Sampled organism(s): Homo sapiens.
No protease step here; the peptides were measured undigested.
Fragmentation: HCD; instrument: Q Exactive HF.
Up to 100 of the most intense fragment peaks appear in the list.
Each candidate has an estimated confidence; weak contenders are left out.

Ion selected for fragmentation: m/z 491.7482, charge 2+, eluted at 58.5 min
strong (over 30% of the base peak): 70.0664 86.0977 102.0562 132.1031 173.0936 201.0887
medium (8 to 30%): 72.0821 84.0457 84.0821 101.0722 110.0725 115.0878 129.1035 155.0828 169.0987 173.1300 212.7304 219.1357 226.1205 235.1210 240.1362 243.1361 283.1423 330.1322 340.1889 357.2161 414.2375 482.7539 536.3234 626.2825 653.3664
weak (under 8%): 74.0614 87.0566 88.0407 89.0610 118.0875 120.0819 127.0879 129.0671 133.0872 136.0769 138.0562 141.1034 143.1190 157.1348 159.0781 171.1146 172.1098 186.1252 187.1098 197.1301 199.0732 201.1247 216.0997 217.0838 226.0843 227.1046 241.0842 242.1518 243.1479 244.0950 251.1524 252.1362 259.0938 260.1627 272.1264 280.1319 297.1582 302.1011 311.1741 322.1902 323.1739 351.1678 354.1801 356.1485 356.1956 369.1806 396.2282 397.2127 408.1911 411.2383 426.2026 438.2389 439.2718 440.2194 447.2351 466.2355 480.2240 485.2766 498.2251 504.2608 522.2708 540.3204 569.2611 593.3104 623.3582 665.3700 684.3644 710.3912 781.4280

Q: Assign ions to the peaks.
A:
- 132.1031: y1
- 260.1627: y2
- 357.2161: y3
- 414.2375: y4
- 485.2766: y5
- 653.3664: y7
- 201.0887: b2
- 330.1322: b3
- 498.2251: b5
- 569.2611: b6
- 626.2825: b7
- 242.1518: y2-H2O
- 243.1361: y2-NH3
- 340.1889: y3-NH3
- 396.2282: y4-H2O
- 397.2127: y4-NH3
- 173.0936: a2
- 127.0879: int GP-CO
- 129.0671: int AG
- 141.1034: int PA-CO
- 155.0828: int GP
- 169.0987: int PA
- 226.1205: int PQ
- 227.1046: int EP
- 240.1362: int PAA
- 241.0842: int EE-H2O
- 259.0938: int EE
- 283.1423: int GPQ
- 297.1582: int PAAG
- 354.1801: int AGPQ
- 356.1485: int EEP
- 369.1806: int EPAA
- 522.2708: int PAAGPQ
- 70.0664: imm. P
- 84.0457: imm. E-H2O
- 86.0977: imm. L/I
- 101.0722: imm. Q
- 102.0562: imm. E

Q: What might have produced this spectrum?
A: AEEPAAGPQL
Confidence: very likely, 90%
Runners-up: -

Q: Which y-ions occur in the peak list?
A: y1, y2, y3, y4, y5 and y7.